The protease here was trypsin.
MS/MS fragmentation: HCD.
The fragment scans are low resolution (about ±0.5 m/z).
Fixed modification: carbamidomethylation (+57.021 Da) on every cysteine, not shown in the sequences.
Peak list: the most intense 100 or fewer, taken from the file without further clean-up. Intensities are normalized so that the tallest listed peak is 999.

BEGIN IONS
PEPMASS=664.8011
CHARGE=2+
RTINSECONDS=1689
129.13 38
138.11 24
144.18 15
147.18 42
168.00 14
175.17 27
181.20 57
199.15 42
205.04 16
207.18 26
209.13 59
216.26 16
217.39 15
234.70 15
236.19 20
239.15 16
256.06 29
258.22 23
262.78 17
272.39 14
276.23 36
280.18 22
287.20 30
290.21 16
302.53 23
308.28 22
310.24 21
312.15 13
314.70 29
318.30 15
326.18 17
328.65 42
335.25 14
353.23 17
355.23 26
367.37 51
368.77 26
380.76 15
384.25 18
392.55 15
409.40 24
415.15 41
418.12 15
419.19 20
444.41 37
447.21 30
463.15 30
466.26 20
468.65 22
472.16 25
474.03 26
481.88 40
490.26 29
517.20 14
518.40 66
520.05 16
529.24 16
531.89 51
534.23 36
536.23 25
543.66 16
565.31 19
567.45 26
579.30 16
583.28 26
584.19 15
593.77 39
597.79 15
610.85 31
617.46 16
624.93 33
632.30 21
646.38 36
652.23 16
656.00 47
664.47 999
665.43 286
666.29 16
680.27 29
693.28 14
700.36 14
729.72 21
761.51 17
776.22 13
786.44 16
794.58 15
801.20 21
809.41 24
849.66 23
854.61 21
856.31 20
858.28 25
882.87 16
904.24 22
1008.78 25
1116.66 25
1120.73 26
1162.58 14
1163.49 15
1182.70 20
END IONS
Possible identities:
* HAISGYM(ox)YNEK | very high
Calculated monoisotopic mass: 1327.5867 Da; Error: +0.7 ppm; Cleavages seen: 7 of 10; Stretches of unproven order: H1-A2, I3-S4, Y8-N9
Assigned peaks:
* 209.13 = b2+
* 181.20 = a2+
* 656.00 = prec-H2O++
* 147.18 = y1+
* 129.13 = y1-H2O+
* 276.23 = y2+
* 1120.73 = y9+
* 409.40 = b4+
* 466.26 = b5+
* 700.36 = y5+
* 776.22 = b7+